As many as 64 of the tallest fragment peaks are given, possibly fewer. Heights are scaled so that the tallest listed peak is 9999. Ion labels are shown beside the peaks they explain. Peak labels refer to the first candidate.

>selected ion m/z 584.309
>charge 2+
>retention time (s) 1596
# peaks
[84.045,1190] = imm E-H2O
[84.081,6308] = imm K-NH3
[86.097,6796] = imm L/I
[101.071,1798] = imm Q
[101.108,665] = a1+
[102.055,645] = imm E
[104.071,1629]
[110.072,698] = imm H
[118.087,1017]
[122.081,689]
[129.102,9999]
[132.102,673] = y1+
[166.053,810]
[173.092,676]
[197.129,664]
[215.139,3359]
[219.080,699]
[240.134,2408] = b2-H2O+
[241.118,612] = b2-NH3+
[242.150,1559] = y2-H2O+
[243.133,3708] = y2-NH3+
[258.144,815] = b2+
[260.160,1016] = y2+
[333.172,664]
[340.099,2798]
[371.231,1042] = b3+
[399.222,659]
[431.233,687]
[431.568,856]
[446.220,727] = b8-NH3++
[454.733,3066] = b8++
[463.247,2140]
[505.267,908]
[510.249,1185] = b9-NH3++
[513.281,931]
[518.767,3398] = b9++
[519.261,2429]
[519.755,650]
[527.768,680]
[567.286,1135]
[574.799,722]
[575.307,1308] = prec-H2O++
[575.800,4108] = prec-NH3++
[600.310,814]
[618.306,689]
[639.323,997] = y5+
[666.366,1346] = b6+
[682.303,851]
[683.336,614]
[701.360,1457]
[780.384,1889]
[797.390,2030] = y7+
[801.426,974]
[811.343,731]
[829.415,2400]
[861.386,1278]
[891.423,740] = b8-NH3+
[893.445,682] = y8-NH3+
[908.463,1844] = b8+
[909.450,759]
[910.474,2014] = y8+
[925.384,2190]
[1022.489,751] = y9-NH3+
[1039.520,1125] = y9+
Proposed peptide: KEISAHNQQL
ID confidence: 99%
Molecular formula: C49H82N16O17 | Calculated mass: 1166.6044 Da | Share of listed intensity explained: 53% | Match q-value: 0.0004 | Protein: Histone-lysine N-methyltransferase, H3 lysine-79 specific (DOT1L, Q8TEK3)

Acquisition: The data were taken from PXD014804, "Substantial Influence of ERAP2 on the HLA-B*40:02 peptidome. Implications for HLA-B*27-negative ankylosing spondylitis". organism=Homo sapiens. Sample conditions: strain: HMy2.C1R transfected with HLA-B*40:02; material: B lymphoblastoid cells; extract: HLA class I-bound peptides (W6/32 immunoaffinity, acid elution). No protease was used to prepare these peptides. Data were collected with HCD fragmentation on Q Exactive.